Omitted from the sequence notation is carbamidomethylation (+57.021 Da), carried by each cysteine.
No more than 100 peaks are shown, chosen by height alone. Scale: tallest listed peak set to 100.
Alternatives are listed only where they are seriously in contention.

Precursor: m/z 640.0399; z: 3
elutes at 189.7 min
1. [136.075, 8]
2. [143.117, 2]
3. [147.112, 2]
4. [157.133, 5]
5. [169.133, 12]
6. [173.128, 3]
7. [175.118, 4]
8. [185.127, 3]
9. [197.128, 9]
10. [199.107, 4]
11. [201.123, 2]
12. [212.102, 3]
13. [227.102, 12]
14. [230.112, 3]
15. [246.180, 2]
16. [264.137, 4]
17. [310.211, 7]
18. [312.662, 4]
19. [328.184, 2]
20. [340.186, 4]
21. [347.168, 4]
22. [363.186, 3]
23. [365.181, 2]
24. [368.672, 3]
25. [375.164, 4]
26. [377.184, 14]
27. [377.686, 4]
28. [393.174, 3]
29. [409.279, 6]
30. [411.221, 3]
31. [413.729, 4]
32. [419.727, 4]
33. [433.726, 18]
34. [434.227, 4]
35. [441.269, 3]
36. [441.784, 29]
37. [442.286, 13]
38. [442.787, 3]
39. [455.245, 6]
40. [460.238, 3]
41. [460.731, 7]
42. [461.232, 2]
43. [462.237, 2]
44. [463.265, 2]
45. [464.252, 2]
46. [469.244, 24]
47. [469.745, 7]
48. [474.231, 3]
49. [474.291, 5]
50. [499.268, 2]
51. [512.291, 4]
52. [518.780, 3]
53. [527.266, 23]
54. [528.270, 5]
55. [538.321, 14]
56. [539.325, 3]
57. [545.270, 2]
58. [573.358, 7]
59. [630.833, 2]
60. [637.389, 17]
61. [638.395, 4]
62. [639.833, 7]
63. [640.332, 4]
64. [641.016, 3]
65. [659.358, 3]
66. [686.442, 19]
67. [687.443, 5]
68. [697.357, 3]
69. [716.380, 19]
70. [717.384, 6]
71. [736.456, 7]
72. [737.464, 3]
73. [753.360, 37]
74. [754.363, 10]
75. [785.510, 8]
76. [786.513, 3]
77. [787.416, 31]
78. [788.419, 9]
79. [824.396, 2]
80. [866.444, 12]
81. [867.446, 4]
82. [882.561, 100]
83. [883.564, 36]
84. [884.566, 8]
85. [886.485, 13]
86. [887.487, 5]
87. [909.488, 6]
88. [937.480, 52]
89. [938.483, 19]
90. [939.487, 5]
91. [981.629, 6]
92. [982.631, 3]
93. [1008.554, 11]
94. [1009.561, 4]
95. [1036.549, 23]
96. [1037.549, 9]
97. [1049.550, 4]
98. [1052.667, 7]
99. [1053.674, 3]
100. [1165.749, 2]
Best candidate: RQNQPEIAVPVLVEVVK - 0.99
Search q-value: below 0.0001
Neutral mass: 1917.098 Da
Fragment ions: 147.112: y1 | 157.133: int. IA-28 | 169.133: int. VP-28 | 173.128: y3^2 | 185.127: int. IA | 197.128: int. VP | 199.107: int. PE-28 | 227.102: int. PE | 246.180: y2 | 264.137: b4^2 | 310.211: int. PVL | 312.662: b5^2 | 328.184: int. VEV | 340.186: int. PEI | 368.672: b6-17^2 | 377.184: b6^2 | 377.686: b6^2 iso1 | 409.279: int. VPVL | 411.221: int. PEIA | 433.726: b7^2 | 434.227: b7^2 iso1 | 441.269: int. VLVE | 441.784: y8^2 | 442.286: y8^2 iso1 | 442.787: y8^2 iso2 | 460.238: b8-18^2 | 460.731: b8-17^2 | 461.232: b8-17^2 iso1 | 469.244: b8^2 | 469.745: b8^2 iso1 | 474.291: y4 | 499.268: a4 | 518.780: b9^2 | 527.266: b4 | 528.270: b4 iso1 | 538.321: int. PVLVE | 539.325: int. PVLVE iso1 | 573.358: y5 | 637.389: int. PVLVEV | 638.395: int. PVLVEV iso1 | 686.442: y6 | 687.443: y6 iso1 | 753.360: b6 | 754.363: b6 iso1 | 785.510: y7 | 786.513: y7 iso1 | 866.444: b7 | 867.446: b7 iso1 | 882.561: y8 | 883.564: y8 iso1 | 884.566: y8 iso2 | 909.488: a8 | 937.480: b8 | 938.483: b8 iso1 | 939.487: b8 iso2 | 981.629: y9 | 982.631: y9 iso1 | 1008.554: a9 | 1009.561: a9 iso1 | 1036.549: b9 | 1037.549: b9 iso1 | 1052.667: y10 | 1053.674: y10 iso1 | 1165.749: y11

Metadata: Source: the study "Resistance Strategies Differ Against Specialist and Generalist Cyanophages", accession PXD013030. The sample: organism: Synechococcus; treatment: cyanophage infection. Protein digestion was performed with trypsin. Acquisition details: instrument Q Exactive, fragmentation HCD.